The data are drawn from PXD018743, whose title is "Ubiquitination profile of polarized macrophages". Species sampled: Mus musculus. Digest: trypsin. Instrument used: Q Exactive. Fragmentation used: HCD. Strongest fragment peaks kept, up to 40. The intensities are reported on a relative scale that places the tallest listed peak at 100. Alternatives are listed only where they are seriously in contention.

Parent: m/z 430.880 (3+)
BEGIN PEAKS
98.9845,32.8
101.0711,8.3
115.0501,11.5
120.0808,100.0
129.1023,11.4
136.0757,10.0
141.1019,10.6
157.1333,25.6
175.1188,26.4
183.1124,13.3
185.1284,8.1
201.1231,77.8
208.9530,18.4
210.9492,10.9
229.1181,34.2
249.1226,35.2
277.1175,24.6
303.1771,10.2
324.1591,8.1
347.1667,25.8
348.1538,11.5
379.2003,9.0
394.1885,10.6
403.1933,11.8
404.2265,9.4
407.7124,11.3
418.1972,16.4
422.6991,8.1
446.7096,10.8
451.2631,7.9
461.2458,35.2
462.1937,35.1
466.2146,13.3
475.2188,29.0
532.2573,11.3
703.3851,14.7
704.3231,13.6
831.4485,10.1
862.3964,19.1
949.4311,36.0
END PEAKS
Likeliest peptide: LDISGTK[GG]DGDR
Estimated confidence: 99%
Alternatives: nothing close
PTMs: a diglycine remnant of ubiquitin on K7; Molecular formula: C51H87N17O22; Intensity explained: 40%; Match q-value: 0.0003; Protein's organism: Mus musculus; Neutral mass: 1289.618 Da
What each peak is:
BEGIN PEAKS
98.9845,32.8 unknown
101.0711,8.3 unknown
115.0501,11.5 unknown
120.0808,100.0 unknown
129.1023,11.4 unknown
136.0757,10.0 unknown
141.1019,10.6 unknown
157.1333,25.6 unknown
175.1188,26.4 y1
183.1124,13.3 unknown
185.1284,8.1 unknown
201.1231,77.8 a2
208.9530,18.4 unknown
210.9492,10.9 unknown
229.1181,34.2 b2
249.1226,35.2 unknown
277.1175,24.6 unknown
303.1771,10.2 unknown
324.1591,8.1 unknown
347.1667,25.8 y3
348.1538,11.5 unknown
379.2003,9.0 unknown
394.1885,10.6 y6-H2O^2+
403.1933,11.8 y6^2+
404.2265,9.4 unknown
407.7124,11.3 unknown
418.1972,16.4 unknown
422.6991,8.1 y7-H2O^2+
446.7096,10.8 unknown
451.2631,7.9 unknown
461.2458,35.2 unknown
462.1937,35.1 y4
466.2146,13.3 y8-H2O^2+
475.2188,29.0 y8^2+
532.2573,11.3 unknown
703.3851,14.7 unknown
704.3231,13.6 unknown
831.4485,10.1 unknown
862.3964,19.1 y7
949.4311,36.0 y8
END PEAKS